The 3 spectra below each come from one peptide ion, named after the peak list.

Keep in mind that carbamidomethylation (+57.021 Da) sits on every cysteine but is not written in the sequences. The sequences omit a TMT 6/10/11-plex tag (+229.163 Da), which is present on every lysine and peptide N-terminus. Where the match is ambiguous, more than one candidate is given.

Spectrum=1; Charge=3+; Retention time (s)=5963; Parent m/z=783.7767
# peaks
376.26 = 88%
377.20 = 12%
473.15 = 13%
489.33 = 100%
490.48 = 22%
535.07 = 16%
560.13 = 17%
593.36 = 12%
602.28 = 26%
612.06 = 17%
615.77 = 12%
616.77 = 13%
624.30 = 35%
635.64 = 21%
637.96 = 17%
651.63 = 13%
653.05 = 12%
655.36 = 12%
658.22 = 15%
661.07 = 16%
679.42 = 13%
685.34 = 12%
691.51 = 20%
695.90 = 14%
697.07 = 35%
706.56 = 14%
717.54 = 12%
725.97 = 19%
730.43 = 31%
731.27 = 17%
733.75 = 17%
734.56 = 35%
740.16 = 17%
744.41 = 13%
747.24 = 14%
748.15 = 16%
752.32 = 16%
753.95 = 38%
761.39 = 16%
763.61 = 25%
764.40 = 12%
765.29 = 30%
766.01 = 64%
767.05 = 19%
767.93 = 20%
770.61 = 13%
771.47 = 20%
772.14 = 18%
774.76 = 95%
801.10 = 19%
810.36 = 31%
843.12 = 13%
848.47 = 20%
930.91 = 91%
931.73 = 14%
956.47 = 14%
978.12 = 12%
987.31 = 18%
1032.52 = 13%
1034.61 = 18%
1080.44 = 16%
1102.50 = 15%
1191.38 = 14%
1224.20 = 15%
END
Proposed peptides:
1) CVEDPETGLYLLQIIK | 0.99
Molecular formula: C101[13C]8H179N21[15N]2O31S; Precursor mass error: +0.7 ppm
What each peak is:
ion	m/z
y1	376.26
y2	489.33
y3	602.28
y4	730.43
y10++	695.90
b9++	615.77
b10++	697.07
b11++	753.95
b12++	810.36
b14++ or y14++	930.91
y1 13C	377.20
y2 13C	490.48
y4 13C	731.27

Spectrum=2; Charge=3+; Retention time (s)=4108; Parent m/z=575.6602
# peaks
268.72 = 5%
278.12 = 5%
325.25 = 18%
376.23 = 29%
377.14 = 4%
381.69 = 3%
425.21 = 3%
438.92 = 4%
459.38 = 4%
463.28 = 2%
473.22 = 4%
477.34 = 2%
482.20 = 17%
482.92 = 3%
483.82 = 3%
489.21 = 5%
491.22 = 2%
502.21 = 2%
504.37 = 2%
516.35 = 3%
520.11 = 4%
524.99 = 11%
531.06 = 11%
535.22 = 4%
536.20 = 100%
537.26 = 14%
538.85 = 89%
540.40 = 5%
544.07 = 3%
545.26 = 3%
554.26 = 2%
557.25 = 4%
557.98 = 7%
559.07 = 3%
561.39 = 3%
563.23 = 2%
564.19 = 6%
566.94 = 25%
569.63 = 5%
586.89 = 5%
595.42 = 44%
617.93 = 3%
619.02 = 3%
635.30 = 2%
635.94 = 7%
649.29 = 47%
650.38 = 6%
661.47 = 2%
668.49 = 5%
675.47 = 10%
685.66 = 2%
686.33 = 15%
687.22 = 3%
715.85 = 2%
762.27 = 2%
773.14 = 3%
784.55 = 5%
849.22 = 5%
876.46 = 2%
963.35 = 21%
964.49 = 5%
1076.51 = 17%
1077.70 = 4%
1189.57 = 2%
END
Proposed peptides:
1) EDLVYNIICK | 0.99
Molecular formula: C72[13C]8H131N15[15N]2O22S; Precursor mass error: +0.2 ppm
What each peak is:
ion	m/z
y1	376.23
y2	536.20
y3	649.29
y3++	325.25
y4++	381.69
y5	876.46
y5++	438.92
b4	686.33
b5++	425.21
b6	963.35
b6++	482.20
b7	1076.51
b7++	538.85
b8	1189.57
b8++	595.42
b9++	675.47
b6-H2O++	473.22
y1 13C	377.14
y2 13C	537.26
y3 13C	650.38
b4 13C	687.22
b6 13C	964.49
b7 13C	1077.70

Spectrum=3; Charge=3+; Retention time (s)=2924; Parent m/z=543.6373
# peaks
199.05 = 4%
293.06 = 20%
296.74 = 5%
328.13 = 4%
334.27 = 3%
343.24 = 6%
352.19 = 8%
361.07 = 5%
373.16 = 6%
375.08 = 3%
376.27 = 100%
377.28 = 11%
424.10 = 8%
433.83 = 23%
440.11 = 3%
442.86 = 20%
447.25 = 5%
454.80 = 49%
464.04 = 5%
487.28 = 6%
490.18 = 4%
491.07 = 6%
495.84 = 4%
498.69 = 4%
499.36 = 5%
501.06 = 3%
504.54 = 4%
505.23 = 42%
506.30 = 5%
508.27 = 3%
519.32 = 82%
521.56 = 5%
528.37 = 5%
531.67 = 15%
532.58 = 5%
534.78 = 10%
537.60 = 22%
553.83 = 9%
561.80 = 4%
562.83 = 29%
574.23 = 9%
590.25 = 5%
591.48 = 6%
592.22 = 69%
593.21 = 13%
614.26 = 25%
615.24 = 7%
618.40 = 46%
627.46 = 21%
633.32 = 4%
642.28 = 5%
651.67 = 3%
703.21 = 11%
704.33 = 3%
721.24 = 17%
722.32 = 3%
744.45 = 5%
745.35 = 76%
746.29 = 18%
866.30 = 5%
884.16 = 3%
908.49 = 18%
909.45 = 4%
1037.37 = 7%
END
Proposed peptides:
1) SLALMYESEK | 0.99
Molecular formula: C67[13C]8H123N13[15N]2O22S; Precursor mass error: +0.2 ppm
What each peak is:
ion	m/z
y1	376.27
y2	505.23
y3	592.22
y4	721.24
y5++	442.86
y6++	508.27
b4	614.26
b5	745.35
b5++	373.16
b6	908.49
b6++	454.80
b7	1037.37
b7++	519.32
b8++	562.83
b9++	627.46
y2-H2O	487.28
y3-H2O	574.23
y4-H2O	703.21
y5-H2O++	433.83
b8-H2O++	553.83
b9-H2O++	618.40
precursor-H2O+++	537.60
y1 13C	377.28
y2 13C	506.30
y3 13C	593.21
b4 13C	615.24
y4 13C	722.32
b5 13C	746.29
b6 13C	909.45

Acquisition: Sample species: Homo sapiens. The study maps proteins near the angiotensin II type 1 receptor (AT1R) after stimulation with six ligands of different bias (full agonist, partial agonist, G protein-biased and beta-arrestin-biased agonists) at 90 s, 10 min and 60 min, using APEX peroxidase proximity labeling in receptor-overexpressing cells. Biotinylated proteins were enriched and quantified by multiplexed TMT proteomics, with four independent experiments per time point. Sample conditions: material: cells (streptavidin-enriched proximity-labeled proteins); genotype: doxycycline-inducible AT1R-APEX overexpression; extract: biotin-streptavidin enrichment; method: TMT multiplexed labeling, Orbitrap. Proteolytic enzyme: trypsin. How were the ions fragmented? By CID. Fragment tolerance: 0.5 m/z.